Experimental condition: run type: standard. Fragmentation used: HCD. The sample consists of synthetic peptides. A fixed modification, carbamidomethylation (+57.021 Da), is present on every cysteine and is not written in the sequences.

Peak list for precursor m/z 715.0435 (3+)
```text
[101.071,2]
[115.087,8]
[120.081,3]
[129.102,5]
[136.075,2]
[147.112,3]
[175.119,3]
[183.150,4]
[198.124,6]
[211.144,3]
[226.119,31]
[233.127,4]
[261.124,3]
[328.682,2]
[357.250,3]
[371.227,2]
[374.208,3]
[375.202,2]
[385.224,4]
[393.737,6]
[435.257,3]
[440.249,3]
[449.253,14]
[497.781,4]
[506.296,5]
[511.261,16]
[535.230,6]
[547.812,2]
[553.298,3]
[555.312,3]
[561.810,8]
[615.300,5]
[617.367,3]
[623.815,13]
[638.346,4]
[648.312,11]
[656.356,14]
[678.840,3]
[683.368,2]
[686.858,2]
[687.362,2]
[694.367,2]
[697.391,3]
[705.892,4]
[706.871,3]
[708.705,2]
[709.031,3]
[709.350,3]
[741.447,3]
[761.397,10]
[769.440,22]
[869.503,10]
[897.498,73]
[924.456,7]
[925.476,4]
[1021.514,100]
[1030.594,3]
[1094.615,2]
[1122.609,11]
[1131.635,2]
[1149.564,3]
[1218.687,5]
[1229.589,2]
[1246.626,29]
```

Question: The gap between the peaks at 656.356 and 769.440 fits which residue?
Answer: The two peaks differ by 113.084; this matches leucine or isoleucine (L/I), residue mass 113.084.

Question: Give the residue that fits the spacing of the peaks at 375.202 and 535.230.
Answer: Peak-to-peak difference 160.028; matches cysteine (C) with carbamidomethylation, residue mass 160.031.

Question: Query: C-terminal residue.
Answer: Arginine (R).

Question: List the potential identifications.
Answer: PRLGMTLQPQPYLICAER - 99%

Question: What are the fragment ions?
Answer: 101.071 is immonium Q | 136.075 is immonium Y | 175.119 is y1 | 198.124 is int. QP-28 | 226.119 is int. QP | 233.127 is int. PY-28 | 261.124 is int. PY | 328.682 is b6^2 | 374.208 is int. PYL | 375.202 is y3 | 385.224 is b7^2 | 440.249 is b8-18^2 | 449.253 is b8^2 | 497.781 is b9^2 | 511.261 is y8^2 | 535.230 is y4 | 553.298 is b10-17^2 | 555.312 is b5 | 561.810 is b10^2 | 615.300 is y10-17^2 | 623.815 is y10^2 | 638.346 is b6-18 | 648.312 is y5 | 656.356 is b6 | 678.840 is y11-18^2 | 741.447 is a7 | 761.397 is y6 | 769.440 is b7 | 869.503 is a8 | 897.498 is b8 | 924.456 is y7 | 1021.514 is y8 | 1094.615 is a10 | 1122.609 is b10 | 1149.564 is y9 | 1229.589 is y10-17 | 1246.626 is y10